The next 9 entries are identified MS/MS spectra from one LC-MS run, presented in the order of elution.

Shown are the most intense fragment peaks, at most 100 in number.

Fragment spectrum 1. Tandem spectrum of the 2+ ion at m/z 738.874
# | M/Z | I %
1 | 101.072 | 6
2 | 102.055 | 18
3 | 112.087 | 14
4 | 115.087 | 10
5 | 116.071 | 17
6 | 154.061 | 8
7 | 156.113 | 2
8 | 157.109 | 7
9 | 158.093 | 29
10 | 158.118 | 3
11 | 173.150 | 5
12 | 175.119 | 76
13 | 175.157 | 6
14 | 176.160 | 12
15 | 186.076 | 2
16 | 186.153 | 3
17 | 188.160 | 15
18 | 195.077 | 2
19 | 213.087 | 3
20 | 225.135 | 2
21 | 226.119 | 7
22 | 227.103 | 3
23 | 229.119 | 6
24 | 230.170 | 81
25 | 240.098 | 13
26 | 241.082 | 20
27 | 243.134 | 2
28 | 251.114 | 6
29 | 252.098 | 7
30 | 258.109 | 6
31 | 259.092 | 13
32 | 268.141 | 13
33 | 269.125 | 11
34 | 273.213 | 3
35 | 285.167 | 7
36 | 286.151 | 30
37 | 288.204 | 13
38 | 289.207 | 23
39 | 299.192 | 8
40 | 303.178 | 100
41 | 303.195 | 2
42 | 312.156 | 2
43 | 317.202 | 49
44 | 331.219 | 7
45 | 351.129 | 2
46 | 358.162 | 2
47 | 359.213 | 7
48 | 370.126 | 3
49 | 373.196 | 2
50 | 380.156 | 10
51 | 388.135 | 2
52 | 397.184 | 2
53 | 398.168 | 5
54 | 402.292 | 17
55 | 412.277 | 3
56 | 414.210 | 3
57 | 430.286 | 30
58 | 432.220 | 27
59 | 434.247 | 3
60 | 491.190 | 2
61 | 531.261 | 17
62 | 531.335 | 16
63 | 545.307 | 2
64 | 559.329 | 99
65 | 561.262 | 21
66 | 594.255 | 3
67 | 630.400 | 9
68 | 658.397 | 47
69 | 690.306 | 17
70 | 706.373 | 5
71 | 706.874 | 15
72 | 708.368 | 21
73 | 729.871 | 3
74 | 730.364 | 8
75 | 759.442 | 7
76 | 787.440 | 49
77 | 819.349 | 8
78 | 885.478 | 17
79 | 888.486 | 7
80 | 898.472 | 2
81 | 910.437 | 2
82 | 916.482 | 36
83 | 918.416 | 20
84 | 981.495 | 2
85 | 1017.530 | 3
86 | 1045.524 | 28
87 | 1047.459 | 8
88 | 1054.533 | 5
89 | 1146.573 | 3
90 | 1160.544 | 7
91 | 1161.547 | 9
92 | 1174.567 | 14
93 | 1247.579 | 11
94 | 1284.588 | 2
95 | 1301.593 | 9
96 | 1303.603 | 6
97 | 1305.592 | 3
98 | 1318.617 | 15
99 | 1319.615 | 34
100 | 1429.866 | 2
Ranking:
  (tmt)-SLEVEEEEQR: 0.99
Modified residues: a TMT 6/10/11-plex tag on the N-terminus
Elemental formula: C58[13C]4H102N15[15N]O25
Intensity explained: 73%
Protein: Nestin (Nes, Q6P5H2)
Annotation: imm(Q) 101.072, imm(E) 102.055, imm(R-NH3) 112.087, y1-H2O 157.109, y1-NH3 158.093, y1 175.119, EV internal 229.119, tag ion 230.170, EQ-H2O internal 240.098, EE-H2O internal 241.082, LE internal 243.134, EQ internal 258.109, EE internal 259.092, y2-H2O 285.167, y2-NH3 286.151, a1 289.207, y2 303.178, b1 317.202, EVE internal 358.162, EEE-H2O internal 370.126, EEE internal 388.135, a2 402.292, b2-H2O 412.277, y3-H2O 414.210, b2 430.286, y3 432.220, a3 531.335, b3 559.329, y4 561.262, a4 630.400, b4 658.397, y5 690.306, p-H2O++ 729.871, p-NH3++ 730.364, a5 759.442, b5 787.440, y6 819.349, a6 888.486, b6-H2O 898.472, b6 916.482, y7 918.416, a7 1017.530, b7 1045.524, y8 1047.459, a8 1146.573, y9 1160.544, y9 isotope 1161.547, b8 1174.567

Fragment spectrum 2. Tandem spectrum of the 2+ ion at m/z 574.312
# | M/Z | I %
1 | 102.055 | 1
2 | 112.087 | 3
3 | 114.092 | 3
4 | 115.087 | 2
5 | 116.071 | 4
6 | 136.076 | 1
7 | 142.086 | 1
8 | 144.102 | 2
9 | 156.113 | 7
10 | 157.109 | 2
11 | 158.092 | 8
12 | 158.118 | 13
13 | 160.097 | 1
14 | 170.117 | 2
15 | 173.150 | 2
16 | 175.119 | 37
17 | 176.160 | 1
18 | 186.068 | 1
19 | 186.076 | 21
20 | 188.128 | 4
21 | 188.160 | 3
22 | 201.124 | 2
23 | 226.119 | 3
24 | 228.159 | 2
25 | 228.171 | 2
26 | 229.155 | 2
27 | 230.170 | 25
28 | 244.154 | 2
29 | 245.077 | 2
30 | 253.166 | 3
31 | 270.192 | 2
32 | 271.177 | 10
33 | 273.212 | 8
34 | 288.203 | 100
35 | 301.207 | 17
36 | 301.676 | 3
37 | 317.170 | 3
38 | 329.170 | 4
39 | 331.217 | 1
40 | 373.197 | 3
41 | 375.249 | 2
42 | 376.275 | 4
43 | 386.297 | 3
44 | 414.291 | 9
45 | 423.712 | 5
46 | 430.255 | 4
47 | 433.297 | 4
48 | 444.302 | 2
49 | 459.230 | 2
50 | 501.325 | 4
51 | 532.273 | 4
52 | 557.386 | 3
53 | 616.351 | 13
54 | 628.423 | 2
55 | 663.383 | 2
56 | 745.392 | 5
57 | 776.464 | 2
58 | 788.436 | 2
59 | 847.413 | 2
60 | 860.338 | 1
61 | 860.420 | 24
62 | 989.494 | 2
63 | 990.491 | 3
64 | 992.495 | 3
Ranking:
  (tmt)-ALSDEDIR: 0.99
Modified residues: a TMT 6/10/11-plex tag on the N-terminus
Elemental formula: C45[13C]4H83N12[15N]O18
Intensity explained: 67%
Protein: Cytochrome P450 4F3 (Cyp4f3, Q99N16)
Annotation: imm(E) 102.055, imm(R-NH3) 112.087, y1-H2O 157.109, y1-NH3 158.092, y1 175.119, LS internal 201.124, tag ion 230.170, DE internal 245.077, y2-H2O 270.192, y2-NH3 271.177, a1 273.212, y2 288.203, b1 301.207, a2 386.297, b2 414.291, b3 501.325, y4 532.273, b4 616.351, b5 745.392, y7 847.413, b6 860.420

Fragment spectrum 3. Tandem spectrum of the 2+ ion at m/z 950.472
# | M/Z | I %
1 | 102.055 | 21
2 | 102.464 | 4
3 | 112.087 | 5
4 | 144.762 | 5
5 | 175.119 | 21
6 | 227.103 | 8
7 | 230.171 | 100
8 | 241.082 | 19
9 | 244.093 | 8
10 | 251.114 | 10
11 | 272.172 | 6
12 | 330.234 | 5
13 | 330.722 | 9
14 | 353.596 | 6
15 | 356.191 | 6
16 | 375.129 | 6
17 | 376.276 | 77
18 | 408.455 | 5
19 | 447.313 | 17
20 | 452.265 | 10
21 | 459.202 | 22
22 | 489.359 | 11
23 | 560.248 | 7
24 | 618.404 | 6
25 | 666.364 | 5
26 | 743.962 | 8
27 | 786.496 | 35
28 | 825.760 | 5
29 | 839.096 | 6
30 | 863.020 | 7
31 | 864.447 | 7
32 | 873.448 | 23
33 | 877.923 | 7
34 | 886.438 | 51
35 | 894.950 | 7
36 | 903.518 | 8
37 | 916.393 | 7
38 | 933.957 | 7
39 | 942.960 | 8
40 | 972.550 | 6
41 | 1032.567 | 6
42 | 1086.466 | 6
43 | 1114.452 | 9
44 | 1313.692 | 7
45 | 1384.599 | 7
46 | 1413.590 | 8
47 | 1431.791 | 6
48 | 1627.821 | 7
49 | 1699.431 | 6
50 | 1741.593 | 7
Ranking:
  (ac)-MEREPENGEPAEIK(tmt): 0.90
Modified residues: acetylation on the N-terminus and a TMT 6/10/11-plex tag on K14
Elemental formula: C77[13C]4H131N20[15N]O29S
Intensity explained: 44%
Protein: Spartin (Spart, Q8R1X6)
Annotation: imm(E) 102.055, imm(R-NH3) 112.087, tag ion 230.171, y1 376.276, b3 459.202, y2 489.359, y3 618.404, y5 786.496, y7 972.550, b9 1114.452

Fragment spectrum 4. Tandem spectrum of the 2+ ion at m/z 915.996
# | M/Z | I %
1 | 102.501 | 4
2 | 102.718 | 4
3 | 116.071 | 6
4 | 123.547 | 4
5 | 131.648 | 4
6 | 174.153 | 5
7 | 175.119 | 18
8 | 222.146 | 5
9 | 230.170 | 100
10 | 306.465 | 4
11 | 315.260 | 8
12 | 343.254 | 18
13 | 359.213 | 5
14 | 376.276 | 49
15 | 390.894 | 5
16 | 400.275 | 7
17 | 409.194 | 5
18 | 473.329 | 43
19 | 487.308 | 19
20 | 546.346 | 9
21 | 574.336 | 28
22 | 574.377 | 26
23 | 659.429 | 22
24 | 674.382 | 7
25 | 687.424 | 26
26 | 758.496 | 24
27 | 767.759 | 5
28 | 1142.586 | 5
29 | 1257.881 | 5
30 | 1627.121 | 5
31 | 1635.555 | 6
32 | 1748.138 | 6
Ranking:
  (tmt)-LGSSLPQDDDTPK(tmt): 0.99
Modified residues: a TMT 6/10/11-plex tag on the N-terminus and a TMT 6/10/11-plex tag on K13
Elemental formula: C73[13C]8H133N17[15N]2O28
Intensity explained: 74%
Protein: Transforming acidic coiled-coil-containing protein 2 (Tacc2, Q9JJG0)
Annotation: tag ion 230.170, a1 315.260, b1 343.254, y1 376.276, b2 400.275, y2 473.329, b3 487.308, a4 546.346, b4 574.336, y3 574.377, a5 659.429, b5 687.424, b9 1142.586

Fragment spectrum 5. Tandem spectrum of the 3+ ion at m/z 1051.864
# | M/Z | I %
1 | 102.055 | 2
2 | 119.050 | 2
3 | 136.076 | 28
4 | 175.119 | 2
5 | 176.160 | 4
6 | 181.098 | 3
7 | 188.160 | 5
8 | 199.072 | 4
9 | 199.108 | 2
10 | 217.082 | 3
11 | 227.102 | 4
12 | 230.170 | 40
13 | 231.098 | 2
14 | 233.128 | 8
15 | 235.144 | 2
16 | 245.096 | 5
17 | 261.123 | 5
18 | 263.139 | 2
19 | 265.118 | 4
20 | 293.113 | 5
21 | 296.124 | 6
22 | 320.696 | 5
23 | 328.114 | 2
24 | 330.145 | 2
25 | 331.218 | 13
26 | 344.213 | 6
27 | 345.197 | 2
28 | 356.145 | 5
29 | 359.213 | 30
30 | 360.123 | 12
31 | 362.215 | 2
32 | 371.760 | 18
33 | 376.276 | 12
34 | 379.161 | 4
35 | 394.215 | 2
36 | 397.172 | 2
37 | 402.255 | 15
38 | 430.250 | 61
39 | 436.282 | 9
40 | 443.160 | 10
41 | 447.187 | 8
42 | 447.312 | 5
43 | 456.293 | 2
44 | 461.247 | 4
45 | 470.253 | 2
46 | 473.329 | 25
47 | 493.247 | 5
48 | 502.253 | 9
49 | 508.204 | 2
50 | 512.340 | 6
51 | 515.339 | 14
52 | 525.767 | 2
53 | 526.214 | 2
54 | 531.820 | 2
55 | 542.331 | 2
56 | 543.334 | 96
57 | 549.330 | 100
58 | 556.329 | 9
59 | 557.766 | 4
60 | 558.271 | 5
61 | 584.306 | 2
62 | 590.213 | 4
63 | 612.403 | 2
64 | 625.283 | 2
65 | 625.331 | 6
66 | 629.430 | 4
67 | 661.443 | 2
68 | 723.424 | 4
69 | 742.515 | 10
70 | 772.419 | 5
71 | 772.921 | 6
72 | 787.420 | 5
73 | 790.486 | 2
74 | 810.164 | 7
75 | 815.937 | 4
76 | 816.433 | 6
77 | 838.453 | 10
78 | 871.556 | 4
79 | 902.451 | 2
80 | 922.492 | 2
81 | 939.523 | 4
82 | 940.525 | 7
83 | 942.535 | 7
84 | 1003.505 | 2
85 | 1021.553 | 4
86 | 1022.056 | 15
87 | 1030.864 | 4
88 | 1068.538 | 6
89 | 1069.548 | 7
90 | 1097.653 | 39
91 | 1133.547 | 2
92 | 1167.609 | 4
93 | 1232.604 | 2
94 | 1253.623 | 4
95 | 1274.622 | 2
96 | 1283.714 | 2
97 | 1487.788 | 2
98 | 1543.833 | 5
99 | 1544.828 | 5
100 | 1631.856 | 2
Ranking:
  (tmt)-EALPM(ox)DTEVYESPYADPEEIRPK(tmt): 0.99
Modified residues: a TMT 6/10/11-plex tag on the N-terminus, oxidation on M5 and a TMT 6/10/11-plex tag on K23
Elemental formula: C134[13C]8H219N29[15N]2O47S
Intensity explained: 78%
Protein: Tyrosine-protein kinase SYK (Syk, P48025)
Annotation: imm(E) 102.055, imm(Y) 136.076, DT-H2O internal 199.072, PE-CO internal 199.108, DT internal 217.082, PE internal 227.102, tag ion 230.170, TE internal 231.098, PY-CO internal 233.128, VY-CO internal 235.144, PM(ox) internal 245.096, PY internal 261.123, VY internal 263.139, YE-CO internal 265.118, YE internal 293.113, a1 331.218, PEE internal 356.145, b1 359.213, PM(ox)D internal 360.123, y4++ 371.760, y1 376.276, a2 402.255, b2 430.250, y5++ 436.282, PYAD internal 447.187, y2 473.329, a3 515.339, b3 543.334, y7++ 549.330, PM(ox)DTE internal 590.213, y3-NH3 612.403, PEEIR internal 625.331, y3 629.430, b5-CH4SO 723.424, y4 742.515, y11++ 772.419, y11++ isotope 772.921, b5 787.420, y12++ 815.937, y12++ isotope 816.433, b6-CH4SO 838.453, y5 871.556, b6 902.451, b7 1003.505, b8-CH4SO 1068.538, b8-CH4SO isotope 1069.548, y7 1097.653, b9-CH4SO 1167.609, y9 1283.714, y11 1543.833, y11 isotope 1544.828

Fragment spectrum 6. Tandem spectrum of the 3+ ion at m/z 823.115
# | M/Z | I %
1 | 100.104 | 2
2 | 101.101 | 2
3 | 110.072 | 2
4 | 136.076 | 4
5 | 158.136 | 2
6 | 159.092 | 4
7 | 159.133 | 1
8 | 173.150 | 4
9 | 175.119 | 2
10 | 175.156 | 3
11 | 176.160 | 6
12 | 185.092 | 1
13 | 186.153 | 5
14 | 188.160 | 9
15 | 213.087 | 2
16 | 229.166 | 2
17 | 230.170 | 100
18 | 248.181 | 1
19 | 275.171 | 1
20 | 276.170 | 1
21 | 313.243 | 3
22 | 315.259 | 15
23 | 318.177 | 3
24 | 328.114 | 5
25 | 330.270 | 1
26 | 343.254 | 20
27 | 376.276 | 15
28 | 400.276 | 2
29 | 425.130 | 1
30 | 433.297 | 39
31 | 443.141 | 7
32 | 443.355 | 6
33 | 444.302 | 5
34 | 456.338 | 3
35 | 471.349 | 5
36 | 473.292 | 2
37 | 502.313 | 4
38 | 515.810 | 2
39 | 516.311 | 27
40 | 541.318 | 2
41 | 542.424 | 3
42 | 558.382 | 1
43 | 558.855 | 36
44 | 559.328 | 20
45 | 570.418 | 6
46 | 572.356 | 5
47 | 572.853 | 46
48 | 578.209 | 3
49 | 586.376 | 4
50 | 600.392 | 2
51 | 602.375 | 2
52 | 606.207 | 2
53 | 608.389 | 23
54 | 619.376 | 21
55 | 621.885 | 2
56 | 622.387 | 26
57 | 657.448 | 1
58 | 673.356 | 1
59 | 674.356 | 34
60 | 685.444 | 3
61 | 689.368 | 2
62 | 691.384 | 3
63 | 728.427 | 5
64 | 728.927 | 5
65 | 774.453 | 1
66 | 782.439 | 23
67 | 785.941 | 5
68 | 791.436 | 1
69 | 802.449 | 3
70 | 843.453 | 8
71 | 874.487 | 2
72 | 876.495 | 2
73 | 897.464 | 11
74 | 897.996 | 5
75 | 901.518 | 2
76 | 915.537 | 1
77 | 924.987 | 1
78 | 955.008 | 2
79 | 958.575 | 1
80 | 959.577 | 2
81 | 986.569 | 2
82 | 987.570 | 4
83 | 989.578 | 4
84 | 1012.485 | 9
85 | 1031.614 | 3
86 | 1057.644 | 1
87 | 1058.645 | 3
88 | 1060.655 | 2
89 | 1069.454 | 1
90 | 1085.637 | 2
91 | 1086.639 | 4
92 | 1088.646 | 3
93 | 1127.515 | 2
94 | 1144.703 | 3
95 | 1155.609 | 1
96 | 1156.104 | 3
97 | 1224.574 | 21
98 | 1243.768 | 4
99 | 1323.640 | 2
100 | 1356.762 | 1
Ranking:
  (tmt)-LTDDK(tmt)LVPDDDYWGK(tmt): 0.99
Modified residues: a TMT 6/10/11-plex tag on the N-terminus, a TMT 6/10/11-plex tag on K5 and a TMT 6/10/11-plex tag on K15
Elemental formula: C104[13C]12H178N21[15N]3O34
Intensity explained: 73%
Protein: Supervillin (Svil, Q8K4L3)
Annotation: imm(Y) 136.076, imm(W) 159.092, PD-CO internal 185.092, PD internal 213.087, tag ion 230.170, a1 315.259, PDD internal 328.114, b1 343.254, y1 376.276, y2 433.297, PDDD internal 443.141, K(tmt)L-CO internal 443.355, b2 444.302, K(tmt)L internal 471.349, DK(tmt) internal 473.292, b5++ 516.311, b3-H2O 541.318, b3 559.328, K(tmt)LV internal 570.418, b6++ 572.853, DK(tmt)L internal 586.376, PDDDY internal 606.207, y3 619.376, b7++ 622.387, b4 674.356, DK(tmt)LV internal 685.444, TDDK(tmt) internal 689.368, b9++ 728.427, b9++ isotope 728.927, y4 782.439, b10++ 785.941, b11++ 843.453, y5 897.464, b12++ 924.987, y12++ 955.008, y6 1012.485, b5 1031.614, y7 1127.515, b6 1144.703, y8 1224.574, b7 1243.768, y9 1323.640

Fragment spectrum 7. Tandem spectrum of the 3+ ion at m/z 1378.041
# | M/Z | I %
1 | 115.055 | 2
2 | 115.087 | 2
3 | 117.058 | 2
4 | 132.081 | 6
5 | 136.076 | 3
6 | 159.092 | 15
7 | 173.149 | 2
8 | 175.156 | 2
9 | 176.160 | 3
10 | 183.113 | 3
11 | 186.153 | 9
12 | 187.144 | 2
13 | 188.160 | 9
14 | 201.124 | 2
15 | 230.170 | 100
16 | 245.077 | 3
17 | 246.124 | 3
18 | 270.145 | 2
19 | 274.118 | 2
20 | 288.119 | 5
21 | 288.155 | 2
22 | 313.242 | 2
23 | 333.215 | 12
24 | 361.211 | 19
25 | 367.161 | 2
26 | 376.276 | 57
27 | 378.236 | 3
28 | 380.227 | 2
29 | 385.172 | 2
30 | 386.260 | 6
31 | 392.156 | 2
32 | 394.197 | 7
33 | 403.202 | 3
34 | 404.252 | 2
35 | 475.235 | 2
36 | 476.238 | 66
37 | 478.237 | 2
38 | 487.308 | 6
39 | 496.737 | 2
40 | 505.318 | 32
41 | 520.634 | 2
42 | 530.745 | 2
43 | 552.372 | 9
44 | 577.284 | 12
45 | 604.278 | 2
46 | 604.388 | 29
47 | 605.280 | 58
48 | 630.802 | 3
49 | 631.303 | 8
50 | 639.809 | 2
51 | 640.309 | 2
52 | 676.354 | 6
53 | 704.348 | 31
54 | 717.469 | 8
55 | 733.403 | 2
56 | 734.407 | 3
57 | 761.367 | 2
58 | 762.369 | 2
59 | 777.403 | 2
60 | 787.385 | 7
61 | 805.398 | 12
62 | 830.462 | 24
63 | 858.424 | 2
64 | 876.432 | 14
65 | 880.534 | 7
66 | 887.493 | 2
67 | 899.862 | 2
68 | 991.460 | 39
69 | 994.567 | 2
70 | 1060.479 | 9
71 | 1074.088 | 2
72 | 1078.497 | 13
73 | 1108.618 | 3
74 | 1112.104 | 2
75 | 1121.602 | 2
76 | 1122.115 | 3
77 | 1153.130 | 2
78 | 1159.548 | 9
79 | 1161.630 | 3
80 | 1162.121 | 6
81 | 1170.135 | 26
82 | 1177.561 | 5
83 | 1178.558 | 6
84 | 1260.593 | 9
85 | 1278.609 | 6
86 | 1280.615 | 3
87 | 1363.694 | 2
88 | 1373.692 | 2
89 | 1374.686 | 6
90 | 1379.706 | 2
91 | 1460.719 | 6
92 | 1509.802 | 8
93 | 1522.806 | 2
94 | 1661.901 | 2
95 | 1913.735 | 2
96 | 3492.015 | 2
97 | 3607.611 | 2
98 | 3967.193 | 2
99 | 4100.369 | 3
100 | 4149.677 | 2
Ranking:
  (tmt)-MDEVTADSVTLSWEPPK(tmt)YDGGSSINNYIVEK(tmt): 0.99
Modified residues: a TMT 6/10/11-plex tag on the N-terminus, a TMT 6/10/11-plex tag on K17 and a TMT 6/10/11-plex tag on K31
Elemental formula: C175[13C]12H290N39[15N]3O60S
Intensity explained: 83%
Protein: Titin (Ttn, A2ASS6)
Annotation: imm(Y) 136.076, imm(W) 159.092, VT-H2O internal 183.113, VT internal 201.124, tag ion 230.170, DE internal 245.077, SW-CO internal 246.124, SVT-H2O internal 270.145, SW internal 274.118, TAD internal 288.119, SVT internal 288.155, a1 333.215, b1 361.211, y1 376.276, NNY internal 392.156, b2 476.238, y2-H2O 487.308, y2 505.318, PPK(tmt) internal 552.372, a3 577.284, y3 604.388, b3 605.280, a4 676.354, b4 704.348, y4 717.469, PK(tmt)YD internal 733.403, a5 777.403, b5-H2O 787.385, b5 805.398, PPK(tmt)YD internal 830.462, b6-H2O 858.424, b6 876.432, y5 880.534, b7 991.460, y6 994.567, b8-H2O 1060.479, b8 1078.497, y7 1108.618, y16++ 1121.602, b9-H2O 1159.548, y17-NH3++ 1161.630, y17++ 1170.135, b9 1177.561, b9 isotope 1178.558, b10-H2O 1260.593, b10 1278.609, b11-H2O 1373.692, b12-H2O 1460.719, y12 1509.802

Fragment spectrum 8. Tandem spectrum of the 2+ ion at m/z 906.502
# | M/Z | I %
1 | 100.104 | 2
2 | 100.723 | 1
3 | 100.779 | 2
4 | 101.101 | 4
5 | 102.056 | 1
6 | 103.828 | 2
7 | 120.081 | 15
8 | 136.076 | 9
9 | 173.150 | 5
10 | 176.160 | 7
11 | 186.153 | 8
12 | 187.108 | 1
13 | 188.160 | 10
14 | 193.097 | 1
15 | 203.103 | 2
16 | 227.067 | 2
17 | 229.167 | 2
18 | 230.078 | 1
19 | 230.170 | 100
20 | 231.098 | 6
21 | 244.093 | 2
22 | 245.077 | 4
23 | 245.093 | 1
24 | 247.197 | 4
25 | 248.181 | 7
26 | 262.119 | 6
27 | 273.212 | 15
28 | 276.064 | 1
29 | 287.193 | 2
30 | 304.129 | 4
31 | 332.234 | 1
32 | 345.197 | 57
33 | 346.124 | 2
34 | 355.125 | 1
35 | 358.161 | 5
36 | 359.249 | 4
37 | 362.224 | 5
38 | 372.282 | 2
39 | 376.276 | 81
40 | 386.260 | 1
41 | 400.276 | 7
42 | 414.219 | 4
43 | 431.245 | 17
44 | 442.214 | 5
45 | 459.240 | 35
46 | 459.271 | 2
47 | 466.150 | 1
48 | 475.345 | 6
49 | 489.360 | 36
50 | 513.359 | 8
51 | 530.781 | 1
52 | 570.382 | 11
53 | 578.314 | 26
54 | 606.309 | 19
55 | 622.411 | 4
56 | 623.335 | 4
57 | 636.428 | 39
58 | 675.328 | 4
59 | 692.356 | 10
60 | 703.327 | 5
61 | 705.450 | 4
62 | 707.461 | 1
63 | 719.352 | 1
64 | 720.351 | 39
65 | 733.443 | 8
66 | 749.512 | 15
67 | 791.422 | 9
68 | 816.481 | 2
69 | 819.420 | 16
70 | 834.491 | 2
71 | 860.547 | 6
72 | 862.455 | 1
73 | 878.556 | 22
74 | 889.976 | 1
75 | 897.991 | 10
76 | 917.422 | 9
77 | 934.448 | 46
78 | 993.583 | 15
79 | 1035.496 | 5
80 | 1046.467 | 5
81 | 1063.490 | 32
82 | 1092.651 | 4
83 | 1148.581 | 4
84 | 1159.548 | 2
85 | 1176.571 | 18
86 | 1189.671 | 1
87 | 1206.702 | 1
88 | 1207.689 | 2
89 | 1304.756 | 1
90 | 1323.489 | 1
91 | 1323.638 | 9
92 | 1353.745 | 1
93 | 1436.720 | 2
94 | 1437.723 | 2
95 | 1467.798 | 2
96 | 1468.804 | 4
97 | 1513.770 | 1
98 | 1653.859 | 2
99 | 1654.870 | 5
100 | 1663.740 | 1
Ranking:
  (tmt)-DNFNVDEIFLK(tmt): 0.99
Modified residues: a TMT 6/10/11-plex tag on the N-terminus and a TMT 6/10/11-plex tag on K11
Elemental formula: C78[13C]8H132N16[15N]2O24
Intensity explained: 78%
Protein: Ras-related protein Rab-12 (Rab12, P35283)
Annotation: imm(E) 102.056, imm(F) 120.081, DE-H2O internal 227.067, tag ion 230.170, DE internal 245.077, NF internal 262.119, b1 345.197, DEI internal 358.161, y1-NH3 359.249, y1 376.276, a2 431.245, b2-NH3 442.214, b2 459.240, y2 489.360, a3 578.314, b3 606.309, y3 636.428, a4 692.356, b4-NH3 703.327, b4 720.351, y4 749.512, a5 791.422, b5 819.420, y5-H2O 860.547, y5 878.556, p-NH3++ 897.991, b6-NH3 917.422, b6 934.448, y6 993.583, a7 1035.496, b7-NH3 1046.467, b7 1063.490, y7 1092.651, a8 1148.581, b8-NH3 1159.548, b8 1176.571, y8-NH3 1189.671, y8 1206.702, b9 1323.638, b10 1436.720, b10 isotope 1437.723, y10 1467.798

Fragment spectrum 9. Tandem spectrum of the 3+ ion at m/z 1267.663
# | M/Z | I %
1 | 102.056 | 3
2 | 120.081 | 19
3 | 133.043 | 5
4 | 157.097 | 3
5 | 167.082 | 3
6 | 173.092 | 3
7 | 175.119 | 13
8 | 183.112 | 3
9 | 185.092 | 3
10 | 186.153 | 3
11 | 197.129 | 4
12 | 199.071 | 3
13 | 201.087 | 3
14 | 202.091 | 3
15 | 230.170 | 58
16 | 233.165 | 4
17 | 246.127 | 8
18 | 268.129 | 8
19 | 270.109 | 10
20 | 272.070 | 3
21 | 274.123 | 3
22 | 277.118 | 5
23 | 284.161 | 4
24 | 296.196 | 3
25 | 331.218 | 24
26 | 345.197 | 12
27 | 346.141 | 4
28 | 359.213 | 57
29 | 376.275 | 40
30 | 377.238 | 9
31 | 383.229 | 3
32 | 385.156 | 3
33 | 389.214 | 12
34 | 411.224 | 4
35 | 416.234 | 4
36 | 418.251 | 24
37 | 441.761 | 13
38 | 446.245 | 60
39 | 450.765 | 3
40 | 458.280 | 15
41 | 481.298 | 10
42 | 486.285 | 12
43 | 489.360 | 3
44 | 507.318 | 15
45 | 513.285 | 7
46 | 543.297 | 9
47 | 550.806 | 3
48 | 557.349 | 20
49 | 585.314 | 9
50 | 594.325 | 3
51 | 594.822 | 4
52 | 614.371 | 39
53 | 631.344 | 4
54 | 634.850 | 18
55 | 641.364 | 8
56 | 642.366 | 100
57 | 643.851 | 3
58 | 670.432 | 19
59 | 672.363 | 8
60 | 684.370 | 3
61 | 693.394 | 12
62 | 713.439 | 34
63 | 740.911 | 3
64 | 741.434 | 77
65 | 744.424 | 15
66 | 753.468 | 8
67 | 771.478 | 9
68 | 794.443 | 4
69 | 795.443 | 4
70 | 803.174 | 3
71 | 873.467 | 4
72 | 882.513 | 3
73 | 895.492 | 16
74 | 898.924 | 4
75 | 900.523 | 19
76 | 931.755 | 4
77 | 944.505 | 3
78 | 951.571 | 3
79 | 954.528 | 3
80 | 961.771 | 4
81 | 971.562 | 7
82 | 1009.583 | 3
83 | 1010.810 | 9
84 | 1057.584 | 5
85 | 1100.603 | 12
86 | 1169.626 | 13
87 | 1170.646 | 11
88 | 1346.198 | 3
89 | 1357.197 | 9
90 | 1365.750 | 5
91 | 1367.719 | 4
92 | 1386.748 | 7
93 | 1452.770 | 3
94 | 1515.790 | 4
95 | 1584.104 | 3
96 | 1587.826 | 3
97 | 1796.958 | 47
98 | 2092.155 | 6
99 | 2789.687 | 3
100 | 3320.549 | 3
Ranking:
  (tmt)-DIVLTEAESVGSSAIFEC(cam)LVSPSTAITTWMK(tmt): 0.90
Modified residues: a TMT 6/10/11-plex tag on the N-terminus, carbamidomethylation on C18 and a TMT 6/10/11-plex tag on K31
Elemental formula: C163[13C]8H276N36[15N]2O54S2
Intensity explained: 28%
Protein: Titin (Ttn, A2ASS6)
Annotation: imm(E) 102.056, imm(F) 120.081, imm(C(cam)) 133.043, tag ion 230.170, VSP internal 284.161, b1 345.197, y1 376.275, y4-NH3++ 389.214, b2 458.280, y2 507.318, b3 557.349, b4 670.432, y3 693.394, b5-H2O 753.468, b5 771.478, y4 794.443, b6-H2O 882.513, y5 895.492, b6 900.523, b7 971.562, b8 1100.603, b9-H2O 1169.626

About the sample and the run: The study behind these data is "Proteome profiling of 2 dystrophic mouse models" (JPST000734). The sample analysed here came from Mus musculus. Conditions of this sample: strain: C57BL/6 background; material: tibialis anterior muscle; health: mixed: healthy and Duchenne muscular dystrophy models; time: 80 weeks of age; multiplexed genotypes: wild type, mdx, mdx52 (3 mice each); fraction: IEF fraction 17. The sample was digested using trypsin. The fragmentation method was HCD, and the measurements were made on Q Exactive.